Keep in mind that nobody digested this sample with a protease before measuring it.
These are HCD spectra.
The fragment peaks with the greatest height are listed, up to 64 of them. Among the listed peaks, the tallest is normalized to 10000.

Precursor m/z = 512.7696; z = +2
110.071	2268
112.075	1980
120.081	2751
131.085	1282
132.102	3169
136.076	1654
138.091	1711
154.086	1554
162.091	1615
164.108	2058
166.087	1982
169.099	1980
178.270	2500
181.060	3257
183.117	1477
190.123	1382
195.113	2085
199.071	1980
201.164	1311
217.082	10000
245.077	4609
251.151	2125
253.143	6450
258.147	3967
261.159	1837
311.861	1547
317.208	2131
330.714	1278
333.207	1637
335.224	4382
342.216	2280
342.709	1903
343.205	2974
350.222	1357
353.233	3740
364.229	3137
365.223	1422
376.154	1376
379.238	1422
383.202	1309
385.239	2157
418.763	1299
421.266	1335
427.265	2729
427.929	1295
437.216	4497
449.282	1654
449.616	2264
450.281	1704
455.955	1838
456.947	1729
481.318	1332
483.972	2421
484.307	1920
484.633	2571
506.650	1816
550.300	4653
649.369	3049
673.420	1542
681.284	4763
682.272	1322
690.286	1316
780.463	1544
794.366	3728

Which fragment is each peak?
  110.07 imm(H)
  132.10 y1
  217.08 a2
  245.08 b2
  437.22 int DALH
  481.32 y4
  681.28 b6
  780.46 y7
  794.37 b7

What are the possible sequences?
DEDALHLVL
Estimated confidence: fairly high, 85%

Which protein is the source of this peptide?
Sialidase-3 (NEU3, Q9UQ49), residues 50 to 58.

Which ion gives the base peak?
The ion a2 gives the peak at m/z 217.082; it corresponds to the first 2 residues (DE), charge 1+, minus CO.

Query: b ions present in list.
b2, b6 and b7.